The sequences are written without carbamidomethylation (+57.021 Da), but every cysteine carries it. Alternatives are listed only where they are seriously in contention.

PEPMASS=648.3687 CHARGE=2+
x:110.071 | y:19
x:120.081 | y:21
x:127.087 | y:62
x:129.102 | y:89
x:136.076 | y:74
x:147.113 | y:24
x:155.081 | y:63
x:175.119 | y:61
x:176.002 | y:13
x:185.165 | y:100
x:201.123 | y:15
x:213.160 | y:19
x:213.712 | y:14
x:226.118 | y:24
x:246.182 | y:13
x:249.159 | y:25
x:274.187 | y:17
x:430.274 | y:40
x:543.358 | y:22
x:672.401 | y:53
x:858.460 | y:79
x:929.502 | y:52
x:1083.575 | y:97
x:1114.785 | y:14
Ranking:
1) LVGPAGEQ[Deamidated]IGVVR, probability 0.99
Modifications: deamidation on Q8; Monoisotopic mass: 1294.7245 Da; Error: -1.3 ppm; Share of listed intensity explained: 68%; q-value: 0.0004; From protein: Translation initiation factor IF-3 (infC, A0AAD3X251); Residues: 17-29; Neutral mass: 1294.723 Da; Stretches of unproven order: L1-V2, G3-P4, G6-E7, G10-V11
Ions assigned: a2+ 185.165; y11+ 1083.575; y8+ 858.460; internal GP 155.081; internal GP-CO 127.087; y1+ 175.119; y6+ 672.401; y9+ 929.502; y4+ 430.274; internal GPA 226.118; y5+ 543.358; b2+ 213.160; y2+ 274.187

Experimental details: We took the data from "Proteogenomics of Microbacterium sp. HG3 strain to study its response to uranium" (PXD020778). The sample is from Microbacterium sp. Recorded for this sample: strain: HG3. The digesting enzyme was trypsin. The peptides were measured on Q Exactive HF.